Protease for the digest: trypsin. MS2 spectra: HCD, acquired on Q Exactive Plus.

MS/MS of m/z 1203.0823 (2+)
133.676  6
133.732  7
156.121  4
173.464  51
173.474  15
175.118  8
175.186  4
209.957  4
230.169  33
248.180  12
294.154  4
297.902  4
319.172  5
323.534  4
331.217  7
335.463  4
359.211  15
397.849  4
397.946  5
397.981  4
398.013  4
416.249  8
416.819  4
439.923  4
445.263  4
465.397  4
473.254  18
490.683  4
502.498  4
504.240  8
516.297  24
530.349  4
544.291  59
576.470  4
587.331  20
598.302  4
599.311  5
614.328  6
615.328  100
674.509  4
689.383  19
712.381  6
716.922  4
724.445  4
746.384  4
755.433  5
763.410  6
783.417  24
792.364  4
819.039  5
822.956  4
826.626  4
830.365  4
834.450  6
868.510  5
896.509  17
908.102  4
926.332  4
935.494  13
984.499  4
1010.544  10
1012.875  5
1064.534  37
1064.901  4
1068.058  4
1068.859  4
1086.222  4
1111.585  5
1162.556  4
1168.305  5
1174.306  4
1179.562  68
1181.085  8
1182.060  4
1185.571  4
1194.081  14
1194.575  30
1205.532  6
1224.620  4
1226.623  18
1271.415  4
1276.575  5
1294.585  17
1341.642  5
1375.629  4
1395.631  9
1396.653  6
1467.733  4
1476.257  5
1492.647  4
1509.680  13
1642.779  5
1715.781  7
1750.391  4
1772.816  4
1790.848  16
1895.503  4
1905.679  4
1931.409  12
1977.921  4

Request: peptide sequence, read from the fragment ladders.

The neutral mass of the precursor (m/z 1203.0823, 2+) is 2404.150 Da.

Starting from water plus a proton (19.018), the y series reads from the C-terminus:
y1 175.118: +156.100 = R
y3 319.172: +144.054 = a gap that may be G + S (this step gives no order)
y 763.410: +444.238 = an unread stretch
y 834.450: +71.040 = A
y 935.494: +101.044 = T
y 1064.534: +129.040 = E
y 1179.562: +115.028 = D
y 1294.585: +115.023 = a gap consistent with D
y 1395.631: +101.046 = T
y 1509.680: +114.049 = N
y 1790.848: +281.168 = an unread stretch
Remaining mass between the last y ion and MH+: 614.31 = an unread stretch

b fragments, read from the N-terminus, starting with one proton (1.007):
b1 359.211: +358.204 = E with the terminal +229.16
b2 473.254: +114.043 = N
b3 544.291: +71.037 = A
b4 615.328: +71.037 = A
b5 712.381: +97.053 = P
b6 783.417: +71.036 = A
b7 896.509: +113.092 = L/I
b8 1010.544: +114.035 = N
b9 1111.585: +101.041 = T
b10 1226.623: +115.038 = a gap consistent with D
b11 1341.642: +115.019 = D
b 1642.779: +301.137 = an unread stretch

So far the sequence reads (tmt)-ENAAPALNT(115.038 Da)DETA(444.238 Da)(144.054 Da)R, with masses in place of the unread parts. Mass does not tell L from I, so L stands for either.

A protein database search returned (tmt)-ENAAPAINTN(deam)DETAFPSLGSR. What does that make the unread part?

Gap 115.038 -> N(deam) (115.027)
Gap 444.238 -> FPSL (444.237)
Gap 144.054 -> GS (144.053)
The peptide's calculated mass is 2404.171 Da.

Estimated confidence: 90%
Ions assigned: 175.118 y1, 230.169 intact tag, 319.172 y3, 331.217 a1, 359.211 b1, 445.263 a2, 473.254 b2, 516.297 a3, 544.291 b3, 587.331 a4, 598.302 b4-17, 599.311 y6-17, 615.328 b4, 712.381 b5, 746.384 y7-17, 763.410 y7, 783.417 b6, 834.450 y8, 868.510 a7, 896.509 b7, 935.494 y9, 1010.544 b8, 1064.534 y10, 1111.585 b9, 1179.562 y11, 1194.081 parent-18(2+), 1194.575 parent-17(2+), 1226.623 b10, 1276.575 y12-18, 1294.585 y12, 1341.642 b11, 1395.631 y13, 1492.647 y14-17, 1509.680 y14, 1642.779 b14, 1772.816 b15-17, 1790.848 y17